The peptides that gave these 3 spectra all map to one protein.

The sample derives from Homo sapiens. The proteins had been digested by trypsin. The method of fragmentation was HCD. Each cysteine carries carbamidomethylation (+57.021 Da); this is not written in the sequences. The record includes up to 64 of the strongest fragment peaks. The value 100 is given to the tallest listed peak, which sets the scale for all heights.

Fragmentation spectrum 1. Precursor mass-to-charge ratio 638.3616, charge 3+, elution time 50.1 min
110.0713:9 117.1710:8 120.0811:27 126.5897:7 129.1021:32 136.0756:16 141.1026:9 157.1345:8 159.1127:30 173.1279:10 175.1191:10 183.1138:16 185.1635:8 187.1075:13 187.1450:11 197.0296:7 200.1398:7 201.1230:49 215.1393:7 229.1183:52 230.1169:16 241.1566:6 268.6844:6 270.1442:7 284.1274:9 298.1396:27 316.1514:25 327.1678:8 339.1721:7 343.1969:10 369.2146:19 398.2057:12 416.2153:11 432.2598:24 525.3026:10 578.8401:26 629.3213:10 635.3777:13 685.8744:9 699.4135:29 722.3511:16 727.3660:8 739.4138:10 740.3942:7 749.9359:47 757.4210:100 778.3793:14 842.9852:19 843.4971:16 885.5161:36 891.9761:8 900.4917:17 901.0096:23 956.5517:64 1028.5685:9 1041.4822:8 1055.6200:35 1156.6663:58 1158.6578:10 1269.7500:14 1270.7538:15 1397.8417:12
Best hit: IDSVTGAITVAKPLDREK [confident, 99%]
Identified fragments:
110.0713 9 unknown
117.1710 8 unknown
120.0811 27 unknown
126.5897 7 unknown
129.1021 32 y1-18
136.0756 16 unknown
141.1026 9 unknown
157.1345 8 unknown
159.1127 30 int SV-28
173.1279 10 unknown
175.1191 10 unknown
183.1138 16 unknown
185.1635 8 unknown
187.1075 13 int SV
187.1450 11 int IT-28
197.0296 7 unknown
200.1398 7 int AK
201.1230 49 a2
215.1393 7 int IT
229.1183 52 b2
230.1169 16 unknown
241.1566 6 unknown
268.6844 6 unknown
270.1442 7 unknown
284.1274 9 unknown
298.1396 27 b3-18
316.1514 25 b3
327.1678 8 unknown
339.1721 7 unknown
343.1969 10 int TGAI
369.2146 19 unknown
398.2057 12 unknown
416.2153 11 unknown
432.2598 24 y3
525.3026 10 unknown
578.8401 26 b12^2+
629.3213 10 unknown
635.3777 13 y11^2+
685.8744 9 unknown
699.4135 29 y13^2+
722.3511 16 unknown
727.3660 8 unknown
739.4138 10 y6-18
740.3942 7 y6-17
749.9359 47 y14^2+
757.4210 100 b8
778.3793 14 unknown
842.9852 19 y16^2+
843.4971 16 unknown
885.5161 36 y7
891.9761 8 y17-17^2+
900.4917 17 y17^2+
901.0096 23 unknown
956.5517 64 y8
1028.5685 9 b11
1041.4822 8 unknown
1055.6200 35 y9
1156.6663 58 b12
1158.6578 10 unknown
1269.7500 14 y11
1270.7538 15 y11 13C
1397.8417 12 unknown

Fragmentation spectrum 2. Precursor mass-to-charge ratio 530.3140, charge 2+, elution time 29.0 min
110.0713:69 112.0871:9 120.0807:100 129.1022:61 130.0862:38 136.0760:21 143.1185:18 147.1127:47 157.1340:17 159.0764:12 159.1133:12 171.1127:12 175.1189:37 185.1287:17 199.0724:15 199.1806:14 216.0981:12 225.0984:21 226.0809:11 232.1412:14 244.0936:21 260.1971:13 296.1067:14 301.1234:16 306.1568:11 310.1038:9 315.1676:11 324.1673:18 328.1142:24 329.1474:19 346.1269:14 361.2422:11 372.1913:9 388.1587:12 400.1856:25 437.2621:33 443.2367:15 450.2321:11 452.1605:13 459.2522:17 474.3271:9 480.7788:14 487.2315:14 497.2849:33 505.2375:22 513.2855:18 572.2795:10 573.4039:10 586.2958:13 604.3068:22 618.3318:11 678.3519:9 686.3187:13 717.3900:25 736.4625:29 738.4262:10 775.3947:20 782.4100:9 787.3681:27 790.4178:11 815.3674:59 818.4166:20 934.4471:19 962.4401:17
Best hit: VSHYVLTIK [confident, 99%]
Identified fragments:
110.0713 69 H immonium
112.0871 9 unknown
120.0807 100 unknown
129.1022 61 y1-18
130.0862 38 y1-17
136.0760 21 Y immonium
143.1185 18 unknown
147.1127 47 y1
157.1340 17 unknown
159.0764 12 unknown
159.1133 12 a2
171.1127 12 unknown
175.1189 37 unknown
185.1287 17 unknown
199.0724 15 unknown
199.1806 14 unknown
216.0981 12 unknown
225.0984 21 unknown
226.0809 11 unknown
232.1412 14 unknown
244.0936 21 unknown
260.1971 13 y2
296.1067 14 unknown
301.1234 16 unknown
306.1568 11 b3-18
310.1038 9 unknown
315.1676 11 unknown
324.1673 18 b3
328.1142 24 unknown
329.1474 19 unknown
346.1269 14 unknown
361.2422 11 y3
372.1913 9 unknown
388.1587 12 int SHY
400.1856 25 unknown
437.2621 33 y7^2+
443.2367 15 unknown
450.2321 11 unknown
452.1605 13 unknown
459.2522 17 unknown
474.3271 9 y4
480.7788 14 y8^2+
487.2315 14 b4
497.2849 33 unknown
505.2375 22 unknown
513.2855 18 int HYVL
572.2795 10 unknown
573.4039 10 y5
586.2958 13 b5
604.3068 22 unknown
618.3318 11 unknown
678.3519 9 unknown
686.3187 13 unknown
717.3900 25 unknown
736.4625 29 y6
738.4262 10 unknown
775.3947 20 unknown
782.4100 9 b7-18
787.3681 27 unknown
790.4178 11 unknown
815.3674 59 unknown
818.4166 20 unknown
934.4471 19 unknown
962.4401 17 unknown

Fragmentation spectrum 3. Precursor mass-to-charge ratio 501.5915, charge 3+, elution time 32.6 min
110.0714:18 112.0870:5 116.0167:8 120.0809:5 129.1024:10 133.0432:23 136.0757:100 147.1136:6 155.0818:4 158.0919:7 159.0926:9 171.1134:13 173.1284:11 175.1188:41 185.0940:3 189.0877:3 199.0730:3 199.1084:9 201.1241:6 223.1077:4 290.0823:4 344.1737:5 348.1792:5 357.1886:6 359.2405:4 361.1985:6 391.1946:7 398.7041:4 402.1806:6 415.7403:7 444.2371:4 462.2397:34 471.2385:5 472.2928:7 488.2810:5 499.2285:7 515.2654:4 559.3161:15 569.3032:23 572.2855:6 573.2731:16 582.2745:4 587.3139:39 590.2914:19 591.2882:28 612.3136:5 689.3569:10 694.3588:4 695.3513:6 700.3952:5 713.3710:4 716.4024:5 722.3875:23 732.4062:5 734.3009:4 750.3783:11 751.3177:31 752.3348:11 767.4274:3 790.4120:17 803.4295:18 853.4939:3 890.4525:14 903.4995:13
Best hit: TPTYHLTVQATDR [confident, 99%]
Identified fragments:
110.0714 18 H immonium
112.0870 5 R-17 immonium
116.0167 8 unknown
120.0809 5 unknown
129.1024 10 unknown
133.0432 23 unknown
136.0757 100 Y immonium
147.1136 6 unknown
155.0818 4 unknown
158.0919 7 y1-17
159.0926 9 unknown
171.1134 13 a2
173.1284 11 int TV-28
175.1188 41 y1
185.0940 3 unknown
189.0877 3 unknown
199.0730 3 unknown
199.1084 9 b2
201.1241 6 int TV
223.1077 4 y4-17^2+
290.0823 4 unknown
344.1737 5 unknown
348.1792 5 b6-18^2+
357.1886 6 b6^2+
359.2405 4 unknown
361.1985 6 unknown
391.1946 7 y3
398.7041 4 b7-18^2+
402.1806 6 int TYH
415.7403 7 unknown
444.2371 4 unknown
462.2397 34 y4
471.2385 5 unknown
472.2928 7 unknown
488.2810 5 unknown
499.2285 7 unknown
515.2654 4 int TYHL
559.3161 15 unknown
569.3032 23 unknown
572.2855 6 y5-18
573.2731 16 y5-17
582.2745 4 b5-18
587.3139 39 unknown
590.2914 19 y5
591.2882 28 unknown
612.3136 5 int PTYHL
689.3569 10 y6
694.3588 4 unknown
695.3513 6 b6-18
700.3952 5 unknown
713.3710 4 b6
716.4024 5 unknown
722.3875 23 unknown
732.4062 5 unknown
734.3009 4 unknown
750.3783 11 unknown
751.3177 31 unknown
752.3348 11 unknown
767.4274 3 unknown
790.4120 17 y7
803.4295 18 unknown
853.4939 3 unknown
890.4525 14 unknown
903.4995 13 y8

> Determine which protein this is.
Protocadherin Fat 4 (FAT4, Q6V0I7).